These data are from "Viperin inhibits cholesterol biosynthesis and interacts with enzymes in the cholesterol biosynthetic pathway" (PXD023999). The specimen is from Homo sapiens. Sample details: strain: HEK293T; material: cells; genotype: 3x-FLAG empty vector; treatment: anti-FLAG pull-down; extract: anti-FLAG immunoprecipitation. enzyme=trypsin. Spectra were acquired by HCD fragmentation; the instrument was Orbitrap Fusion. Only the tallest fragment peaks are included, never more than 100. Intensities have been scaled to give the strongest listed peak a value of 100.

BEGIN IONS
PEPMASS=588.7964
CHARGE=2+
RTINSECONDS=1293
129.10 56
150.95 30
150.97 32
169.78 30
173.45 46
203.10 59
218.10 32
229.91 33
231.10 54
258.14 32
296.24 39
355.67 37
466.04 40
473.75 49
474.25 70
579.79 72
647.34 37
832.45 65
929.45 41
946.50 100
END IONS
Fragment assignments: 647.34 -> y5, 832.45 -> y7, 946.50 -> y8, 473.75 -> y8++, 231.10 -> b2, 129.10 -> y1-H2O, 258.14 -> y2-NH3, 203.10 -> a2, 579.79 -> prec-H2O++
Peptide: TENGKDKEQK (0.90)
Formula: C47H81N15O20
Theoretical neutral mass: 1175.5782 Da
Error: +0.0 ppm
Intensity explained: 55%
Cleavages seen: 3 of 9
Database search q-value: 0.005
Protein: Thyroid hormone receptor-associated protein 3 (THRAP3, Q9Y2W1)
Protein positions: 354-363
Protein's organism: Homo sapiens
Neutral mass: 1175.578 Da